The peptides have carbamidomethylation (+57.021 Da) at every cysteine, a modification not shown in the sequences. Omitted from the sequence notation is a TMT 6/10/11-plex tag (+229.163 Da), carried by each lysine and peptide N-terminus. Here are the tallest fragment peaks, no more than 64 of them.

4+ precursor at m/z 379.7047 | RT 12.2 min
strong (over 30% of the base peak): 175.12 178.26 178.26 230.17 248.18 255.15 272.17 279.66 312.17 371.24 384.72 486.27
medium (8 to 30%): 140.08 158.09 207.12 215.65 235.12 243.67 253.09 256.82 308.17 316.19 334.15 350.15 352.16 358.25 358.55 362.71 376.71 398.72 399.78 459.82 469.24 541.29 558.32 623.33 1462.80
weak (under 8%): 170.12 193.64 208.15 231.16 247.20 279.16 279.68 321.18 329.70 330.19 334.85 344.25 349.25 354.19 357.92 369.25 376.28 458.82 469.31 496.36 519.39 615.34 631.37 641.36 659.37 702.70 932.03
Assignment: RGN(+0.98)THPHDVPR, probability 98%
PTMs: deamidation on N3
Elemental formula: C61[13C]4H103N22[15N]O19
Precursor error: -0.5 ppm
Share of listed intensity explained: 56%
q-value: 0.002
Precursor neutral mass: 1514.790 Da
Order taken from the database: G2-N3
Ions assigned: 175.12 -> y1 | 272.17 -> y2 | 371.24 -> y3 | 486.27 -> y4 | 623.33 -> y5 | 312.17 -> y5++ | 193.64 -> b1++ | 558.32 -> b3 | 279.66 -> b3++ | 659.37 -> b4 | 330.19 -> b4++ | 398.72 -> b5++ | 158.09 -> y1-NH3 | 255.15 -> y2-NH3 | 469.24 -> y4-NH3 | 541.29 -> b3-NH3 | 641.36 -> b4-H2O | 321.18 -> b4-H2O++ | 631.37 -> a4 | 207.12 -> int. HP-CO | 235.12 -> int. HP | 253.09 -> int. HD | 350.15 -> int. PHD | 352.16 -> int. HDV | 230.17 -> intact tag

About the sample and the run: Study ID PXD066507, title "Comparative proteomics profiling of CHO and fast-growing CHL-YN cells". The material is from Cricetulus griseus. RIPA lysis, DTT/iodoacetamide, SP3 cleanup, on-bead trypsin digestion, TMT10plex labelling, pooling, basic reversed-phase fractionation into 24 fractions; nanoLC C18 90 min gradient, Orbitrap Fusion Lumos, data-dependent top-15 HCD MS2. Sample conditions: tmt channels: CHO-K1-IgG cells, CHL-YN-IgG cells, lung tissue (triplicates); fraction: 24. Digested with trypsin. Tandem mass spectra were obtained on Orbitrap Fusion Lumos by means of HCD fragmentation.